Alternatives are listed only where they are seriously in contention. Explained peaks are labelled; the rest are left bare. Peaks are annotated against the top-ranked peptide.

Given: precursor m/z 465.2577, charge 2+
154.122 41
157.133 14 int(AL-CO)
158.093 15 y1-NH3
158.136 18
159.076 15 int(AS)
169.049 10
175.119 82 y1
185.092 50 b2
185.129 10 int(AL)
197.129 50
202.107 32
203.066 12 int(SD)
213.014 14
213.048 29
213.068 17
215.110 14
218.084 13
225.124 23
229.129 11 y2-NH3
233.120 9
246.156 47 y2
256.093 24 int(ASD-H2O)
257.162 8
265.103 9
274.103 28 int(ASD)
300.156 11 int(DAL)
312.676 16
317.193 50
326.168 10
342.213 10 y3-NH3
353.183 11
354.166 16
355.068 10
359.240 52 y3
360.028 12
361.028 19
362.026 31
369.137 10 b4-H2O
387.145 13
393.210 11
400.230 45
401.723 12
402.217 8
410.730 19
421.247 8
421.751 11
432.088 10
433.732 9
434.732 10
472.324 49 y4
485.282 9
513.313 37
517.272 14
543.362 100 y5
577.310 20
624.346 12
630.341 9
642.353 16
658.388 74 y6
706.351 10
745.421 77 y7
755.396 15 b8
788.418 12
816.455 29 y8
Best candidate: [Acetyl]-AASDALLAR 99%
Chemical formula: C39H68N12O14
Theoretical neutral mass: 928.4978 Da
Error: +3.3 ppm
Backbone bonds with an ion: 8 of 8
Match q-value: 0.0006
Protein: Uncharacterized protein (CHLRE_08g362300v5, A0A2K3DGK6)
Taxon: Chlamydomonas reinhardtii
Precursor neutral mass: 928.501 Da
Order not fixed by the main ion series: none

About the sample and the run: The biological material was derived from Chlamydomonas reinhardtii. Proteolysis was carried out with trypsin. Run on Q Exactive HF, fragmented with HCD.